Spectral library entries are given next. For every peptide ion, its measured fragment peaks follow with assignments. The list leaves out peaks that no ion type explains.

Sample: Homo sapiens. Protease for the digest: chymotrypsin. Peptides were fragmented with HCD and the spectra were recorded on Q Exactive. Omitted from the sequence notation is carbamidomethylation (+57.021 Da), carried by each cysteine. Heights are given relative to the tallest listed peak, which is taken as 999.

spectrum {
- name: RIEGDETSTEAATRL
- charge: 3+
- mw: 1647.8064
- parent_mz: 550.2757
mz Height ion
143.081 260 int AA
231.097 113 int ET
244.129 128 int AAT
389.250 221 y3
399.235 103 b3
401.189 140 b7++
435.702 105 b8-H2O++
460.288 582 y4
531.325 999 y5
571.283 478 b5
660.367 559 y6
700.326 733 b6
738.341 344 y14-NH3++
761.415 285 y7
783.363 168 b7-H2O
801.373 339 b7
848.447 164 y8
870.397 320 b8-H2O
888.404 176 b8
971.439 156 b9-H2O
}
Assignment confidence: 0.99

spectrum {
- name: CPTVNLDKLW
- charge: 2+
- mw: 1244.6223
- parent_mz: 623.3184
mz Height ion
133.043 411 a1
159.092 507 imm W
205.097 999 y1
230.096 284 a2
244.129 339 int DK
258.090 491 b2
318.181 548 y2
341.127 453 b3-H2O
357.213 199 int LDK
359.138 698 b3
440.192 376 b4-H2O
446.276 201 y3
458.203 239 b4
512.267 376 b9-H2O++
521.271 231 b9++
543.301 408 y9++
561.306 213 y4
572.249 240 b5
685.333 264 b6
788.429 460 y6
800.360 655 b7
887.493 200 y7
928.455 351 b8
988.546 224 y8
1041.541 230 b9
}
Assignment confidence: 0.99

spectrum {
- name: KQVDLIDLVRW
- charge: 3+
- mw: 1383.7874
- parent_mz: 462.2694
mz Height ion
120.081 117 b2-H2O++
201.123 158 int DL-CO
229.117 124 int DL
239.150 90 b2-H2O
240.133 34 b2-NH3
257.160 35 b2
344.172 68 y2-NH3
356.228 61 b3
361.198 129 y2
453.242 57 b4-H2O
456.243 46 int QVDL
460.267 385 y3
471.255 141 b4
556.346 47 a5
566.329 72 b5-H2O
567.319 49 b5-NH3
573.349 338 y4
584.340 738 b5
670.369 39 y5-H2O
688.377 999 y5
801.456 83 y6
812.453 122 b7
}
Assignment confidence: 0.99

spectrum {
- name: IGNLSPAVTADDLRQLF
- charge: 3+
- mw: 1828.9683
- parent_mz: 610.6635
mz Height ion
120.081 799 imm F
145.097 197 int TA-CO
166.086 999 y1
169.097 190 int PA
171.113 151 b2
173.092 185 int TA
183.112 104 int LS-H2O
201.123 156 int LS
228.134 109 int NL
256.129 129 int SPA
268.165 154 int PAV
279.170 121 y2
285.156 557 b3
370.246 240 a4
372.188 158 int GNLS
398.243 174 b4
467.261 186 b5-H2O
468.242 131 b5-NH3
485.271 250 b5
563.329 269 y4
636.335 197 b7-NH3
653.362 468 b7
676.413 612 y5
735.402 159 b8-NH3
752.428 175 b8
791.439 373 y6
906.468 831 y7
977.504 517 y8
1078.551 575 y9
1154.575 139 b12
}
Assignment confidence: 0.99

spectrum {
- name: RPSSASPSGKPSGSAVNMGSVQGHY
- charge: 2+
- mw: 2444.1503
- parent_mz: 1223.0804
mz Height ion
254.161 124 b2
319.140 174 y2
376.161 172 y3
487.192 61 y4-NH3
499.259 59 b5
504.220 167 y4
586.294 161 b6
603.286 71 y5
690.319 67 y6
747.342 162 y7
770.378 57 b8
878.383 99 y8
955.495 565 b10
992.423 181 y9
1035.504 168 b22++
1064.013 99 b23++
1123.537 82 b24-H2O++
1132.544 798 b24++
1214.081 999 parent-H2O++
1354.672 68 b15
1453.736 167 b16
1490.669 445 y15
1567.781 118 b17
1698.829 120 b18
1842.837 57 y19-NH3
1859.870 106 y19
1941.950 191 b21
2070.009 140 b22
2127.031 113 b23
2192.004 59 y23
}
Assignment confidence: 0.99